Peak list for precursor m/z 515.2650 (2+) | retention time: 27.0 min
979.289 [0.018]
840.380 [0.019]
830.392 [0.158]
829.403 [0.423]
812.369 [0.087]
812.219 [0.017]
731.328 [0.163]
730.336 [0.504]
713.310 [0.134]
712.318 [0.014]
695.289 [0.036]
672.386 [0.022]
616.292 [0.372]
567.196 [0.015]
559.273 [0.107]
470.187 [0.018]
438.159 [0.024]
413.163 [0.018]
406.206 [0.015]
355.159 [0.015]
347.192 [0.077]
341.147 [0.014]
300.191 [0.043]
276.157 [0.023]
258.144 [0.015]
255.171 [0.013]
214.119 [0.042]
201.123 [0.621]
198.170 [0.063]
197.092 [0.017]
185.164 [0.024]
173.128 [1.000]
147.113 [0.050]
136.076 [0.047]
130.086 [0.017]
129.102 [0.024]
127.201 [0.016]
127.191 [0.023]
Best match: SLVNGPDAEK (confidence 99%)
Modifications: none | Formula: C43H72N12O17 | Matched intensity: 81% | Bonds covered: 7 of 9 | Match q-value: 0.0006 | Observed mass: 1028.515 Da | Residues whose order the peaks leave open: S1-L2, P6-D7
Fragment annotation: [(129.102, "y(1)-H2O"), (130.086, "y(1)-NH3"), (147.113, "y(1)"), (173.128, "a(2)"), (201.123, "b(2)"), (214.119, "VN internal"), (258.144, "y(2)-H2O"), (276.157, "y(2)"), (300.191, "b(3)"), (341.147, "GPDA internal"), (347.192, "y(3)"), (413.163, "PDAE internal"), (559.273, "y(5)"), (616.292, "y(6)"), (712.318, "y(7)-H2O"), (713.310, "y(7)-NH3"), (730.336, "y(7)"), (829.403, "y(8)")]

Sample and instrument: Proteolysis was carried out with trypsin. Fragmented by HCD.